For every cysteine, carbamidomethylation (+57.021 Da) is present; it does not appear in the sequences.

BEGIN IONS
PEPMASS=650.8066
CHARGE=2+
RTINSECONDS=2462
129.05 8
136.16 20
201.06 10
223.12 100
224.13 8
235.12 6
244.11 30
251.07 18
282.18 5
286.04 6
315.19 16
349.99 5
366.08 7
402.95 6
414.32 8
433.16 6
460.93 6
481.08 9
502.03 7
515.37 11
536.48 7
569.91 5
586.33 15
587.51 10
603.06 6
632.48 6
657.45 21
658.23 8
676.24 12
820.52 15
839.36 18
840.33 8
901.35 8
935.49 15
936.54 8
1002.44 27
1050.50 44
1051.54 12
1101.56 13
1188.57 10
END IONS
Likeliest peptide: SYDDYAATVAPK (confidence 99%)
Modifications: none; Formula: C58H85N13O21; Calculated monoisotopic mass: 1299.5983 Da; Error: +0.3 ppm; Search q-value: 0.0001
Peak annotations: y1-H2O (129.05), Y immonium (136.16), a2 (223.12), y2 (244.11), b2 (251.07), y3 (315.19), b3 (366.08), y4 (414.32), b4 (481.08), y5 (515.37), y6 (586.33), y7 (657.45), y8 (820.52), y9 (935.49), y9 13C (936.54), y10 (1050.50), y10 13C (1051.54)

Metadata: The proteins had been digested by trypsin. Data were collected with HCD fragmentation on Orbitrap Fusion. Expect fragment mass errors of up to 0.5 m/z.